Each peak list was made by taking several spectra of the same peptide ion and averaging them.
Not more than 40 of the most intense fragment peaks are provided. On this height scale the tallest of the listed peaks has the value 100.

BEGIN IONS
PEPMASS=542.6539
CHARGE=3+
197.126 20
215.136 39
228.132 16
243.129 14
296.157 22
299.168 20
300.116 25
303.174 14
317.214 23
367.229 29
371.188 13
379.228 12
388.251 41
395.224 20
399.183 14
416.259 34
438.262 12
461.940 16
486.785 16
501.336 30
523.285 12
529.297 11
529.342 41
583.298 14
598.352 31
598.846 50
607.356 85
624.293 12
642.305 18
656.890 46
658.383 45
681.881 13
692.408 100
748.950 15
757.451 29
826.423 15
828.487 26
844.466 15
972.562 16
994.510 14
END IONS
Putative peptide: ELAVQLKDDLLAAVK, probability 0.99
PTMs: none; Molecular formula: C73H128N18O23; Monoisotopic mass: 1624.9400 Da; Matched intensity: 64%; Bonds covered: 9 of 14; Order taken from the database: Q5-L6, D8-L10, A13-K15
Explained peaks: a2 at 215.136; VQ internal at 228.132; b2 at 243.129; b3-18 at 296.157; AVQ internal at 299.168; y3 at 317.214; y4 at 388.251; b4-18 at 395.224; y12(3+) at 438.262; y13(3+) at 461.940; y9(2+) at 486.785; y5 at 501.336; b5-18 at 523.285; y11-18(2+) at 598.352; y11-17(2+) at 598.846; y11(2+) at 607.356; y12(2+) at 656.890; b13-18(2+) at 681.881; y13(2+) at 692.408; y14(2+) at 748.950; y8 at 844.466; y9 at 972.562; b9-18 at 994.510

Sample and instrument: The specimen is from Zea mays. Fragmentation type: CID.